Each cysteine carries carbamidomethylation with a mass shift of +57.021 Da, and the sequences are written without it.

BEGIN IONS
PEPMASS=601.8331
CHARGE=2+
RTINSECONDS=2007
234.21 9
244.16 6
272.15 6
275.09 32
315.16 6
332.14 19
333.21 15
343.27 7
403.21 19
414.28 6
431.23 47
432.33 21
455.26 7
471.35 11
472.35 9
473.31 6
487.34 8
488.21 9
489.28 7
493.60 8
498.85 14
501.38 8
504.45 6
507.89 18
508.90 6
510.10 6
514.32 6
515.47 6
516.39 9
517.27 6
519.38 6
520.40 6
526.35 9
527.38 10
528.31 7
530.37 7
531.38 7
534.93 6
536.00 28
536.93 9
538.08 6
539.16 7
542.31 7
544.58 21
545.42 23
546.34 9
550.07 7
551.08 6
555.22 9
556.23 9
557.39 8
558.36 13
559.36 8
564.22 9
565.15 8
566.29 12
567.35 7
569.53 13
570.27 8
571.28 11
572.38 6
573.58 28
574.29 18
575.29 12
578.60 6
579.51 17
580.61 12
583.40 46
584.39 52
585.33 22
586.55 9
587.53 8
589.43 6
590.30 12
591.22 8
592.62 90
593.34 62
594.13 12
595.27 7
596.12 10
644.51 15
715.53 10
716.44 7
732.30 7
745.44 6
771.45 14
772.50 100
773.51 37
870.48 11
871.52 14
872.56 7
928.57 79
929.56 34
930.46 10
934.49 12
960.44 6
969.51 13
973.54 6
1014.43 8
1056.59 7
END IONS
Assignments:
y2+: 234.21
b2+: 275.09
b3+: 332.14
y3+: 333.21
a4+: 403.21
b4+: 431.23
y4+: 432.33
b5+: 488.21
y5-H2O+: 527.38
b6-NH3+: 542.31
y5+: 545.42
y5+ M+1: 546.34
parent-H2O++: 592.62
y6+: 644.51
y7+: 715.53
b8+: 771.45
y8+: 772.50
y8+ M+1: 773.51
b9+: 870.48
y9+: 871.52
y9+ M+1: 872.56
y10+: 928.57
y10+ M+1: 929.56
b10+: 969.51
b11+: 1056.59
First choice: NCGVGAVLVVSK (confidence 99%)
Mods: only the fixed ones
Calculated mass: 1201.6489 Da
Error: +2.3 ppm
Specificity: one end was not made by the enzyme

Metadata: Experimental condition: run type: standard; material: synthetic tryptic peptide pool. Fragmentation was carried out by CID, with Orbitrap Fusion ETD as the instrument. Fragment m/z values are accurate only to about 0.5. No biological sample was used; the peptides were synthesised.